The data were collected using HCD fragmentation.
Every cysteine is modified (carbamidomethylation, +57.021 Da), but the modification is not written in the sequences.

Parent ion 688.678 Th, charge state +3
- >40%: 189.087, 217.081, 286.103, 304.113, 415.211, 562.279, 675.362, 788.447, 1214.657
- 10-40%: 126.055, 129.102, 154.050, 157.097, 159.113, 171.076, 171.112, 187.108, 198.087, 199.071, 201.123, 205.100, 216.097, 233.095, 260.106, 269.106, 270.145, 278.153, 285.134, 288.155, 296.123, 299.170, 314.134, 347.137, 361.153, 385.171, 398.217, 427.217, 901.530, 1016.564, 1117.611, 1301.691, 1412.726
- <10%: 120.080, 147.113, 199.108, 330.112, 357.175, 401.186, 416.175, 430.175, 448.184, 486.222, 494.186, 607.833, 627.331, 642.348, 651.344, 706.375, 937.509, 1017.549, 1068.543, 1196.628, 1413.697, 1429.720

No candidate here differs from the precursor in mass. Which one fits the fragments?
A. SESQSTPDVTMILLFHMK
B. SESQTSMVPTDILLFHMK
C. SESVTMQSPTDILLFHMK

C; SESVTMQSPTDILLFHMK. Per candidate, the matched b and y ions number 9 for A, 13 for B and 15 for C.

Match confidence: secure
Annotation: 120.080 = imm. F, 129.102 = y1-H2O, 147.113 = y1, 159.113 = internal SV-CO, 171.112 = internal PT-CO, 187.108 = internal SV, 189.087 = a2, 198.087 = internal QS-H2O, 199.071 = b2-H2O, 199.108 = internal PT, 201.123 = internal VT, 205.100 = internal TM-CO, 216.097 = internal QS, 217.081 = b2, 233.095 = internal TM, 260.106 = internal MQ, 269.106 = internal HM, 270.145 = internal SVT-H2O, 278.153 = y2, 285.134 = internal FH, 286.103 = b3-H2O, 288.155 = internal SVT, 296.123 = internal PTD-H2O, 304.113 = b3, 314.134 = internal PTD, 347.137 = internal MQS, 361.153 = internal TMQ, 385.171 = b4-H2O, 398.217 = internal LFH, 415.211 = y3, 416.175 = internal FHM, 427.217 = internal PTDI, 448.184 = internal TMQS, 486.222 = b5-H2O, 562.279 = y4, 607.833 = y10++, 642.348 = y11-H2O++, 651.344 = y11++, 675.362 = y5, 706.375 = y12-H2O++, 788.447 = y6, 901.530 = y7, 1016.564 = y8, 1117.611 = y9, 1214.657 = y10, 1301.691 = y11, 1412.726 = y12-NH3